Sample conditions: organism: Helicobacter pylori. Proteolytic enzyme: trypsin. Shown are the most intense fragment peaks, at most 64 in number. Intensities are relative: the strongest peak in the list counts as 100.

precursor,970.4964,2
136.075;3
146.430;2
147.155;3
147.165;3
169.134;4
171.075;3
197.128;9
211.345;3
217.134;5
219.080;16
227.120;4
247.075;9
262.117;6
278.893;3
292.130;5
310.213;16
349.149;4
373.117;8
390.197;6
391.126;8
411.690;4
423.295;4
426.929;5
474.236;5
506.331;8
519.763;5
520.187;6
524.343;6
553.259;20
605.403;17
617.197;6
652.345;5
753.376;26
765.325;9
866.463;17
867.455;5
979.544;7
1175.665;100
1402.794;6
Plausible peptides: {"DMGSFNIPVIITVYQDK": "almost certain, 99%"}
Theoretical neutral mass: 1938.9761 Da
Mass error: +1.1 ppm
Explained intensity: 79%
From protein: Large ribosomal subunit protein uL11 (rplK, P66052)
Position in protein: 48-64
Species: Helicobacter pylori
Peak labels: 1175.665 is y10; 753.376 is y6; 553.259 is y4; 866.463 is y7; 310.213 is internal-IPV; 219.080 is a2; 247.075 is b2; 197.128 is internal-PV; 765.325 is b7; 373.117 is b4-H2O; 391.126 is b4; 979.544 is y8; 520.187 is b5-H2O; 262.117 is internal-FN; 1402.794 is y12; 524.343 is internal-PVIIT; 390.197 is y3; 867.455 is y7 isotope; 292.130 is internal-YQ; 349.149 is internal-SFN; 169.134 is internal-PV-CO; 423.295 is internal-IPVI; 136.075 is immonium Y